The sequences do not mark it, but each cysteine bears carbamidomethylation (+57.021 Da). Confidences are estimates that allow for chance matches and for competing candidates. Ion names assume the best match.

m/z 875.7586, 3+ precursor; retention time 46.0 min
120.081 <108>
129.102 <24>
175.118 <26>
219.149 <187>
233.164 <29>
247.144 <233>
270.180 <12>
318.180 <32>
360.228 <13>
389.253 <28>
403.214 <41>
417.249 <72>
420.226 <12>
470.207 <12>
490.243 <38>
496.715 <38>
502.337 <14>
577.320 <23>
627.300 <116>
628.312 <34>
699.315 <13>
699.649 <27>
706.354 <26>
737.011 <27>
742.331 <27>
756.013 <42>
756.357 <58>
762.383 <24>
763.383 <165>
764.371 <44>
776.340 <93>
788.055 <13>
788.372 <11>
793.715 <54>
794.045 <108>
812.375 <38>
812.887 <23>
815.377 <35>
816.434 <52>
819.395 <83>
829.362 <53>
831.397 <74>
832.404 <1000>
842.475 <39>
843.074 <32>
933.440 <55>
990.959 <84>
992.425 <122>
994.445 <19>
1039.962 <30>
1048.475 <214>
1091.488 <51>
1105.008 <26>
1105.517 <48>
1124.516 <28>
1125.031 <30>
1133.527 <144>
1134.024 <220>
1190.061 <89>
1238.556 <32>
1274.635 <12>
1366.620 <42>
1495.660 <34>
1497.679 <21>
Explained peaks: 175.118 y1 +R, 403.214 y3 +PM, 490.243 y4 +S, 627.300 y5 +H, 742.331 y6 +D, 829.362 y7 +S, 992.425 y8 +Y, 496.715 y8 2+, 1091.488 y9 +V, 1238.556 y10 +F, 1366.620 y12 +GA, 1495.660 y13 +E, 812.375 y14 2+ +K, 933.440 y16 2+ +LE, 990.959 y17 2+ +D, 1048.475 y18 2+ +N(deam), 1105.008 y19 2+ +I, 1133.527 y20 2+ +G, 1190.061 y21 2+ +I, 793.715 y21 3+, 247.144 b2 +VF, 360.228 b3 +I, 417.249 b4 +G, 1039.962 y18-NH3 2+, 1124.516 y20-H2O 2+, 219.149 a2, 389.253 a4, 318.180 int FIG, 120.081 immonium F, 794.045 y21 3+ iso1, 1105.517 y19 2+ iso1, 1134.024 y20 2+ iso1
What it could be:
* VFIGIN(deam)DLEKEGAFVYSDHSPMR [high]
Mods: deamidation on N6
Elemental formula: C118H177N29O37S
Calculated mass: 2624.2581 Da
Intensity explained: 53%
Species: Homo sapiens
Precursor neutral mass: 2624.254 Da
Residues whose order the peaks leave open: V1-F2, L8-E9, G12-A13, P21-M22

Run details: Organism of origin: Homo sapiens. Proteins were proteolysed with trypsin. The peptide ions were fragmented by HCD.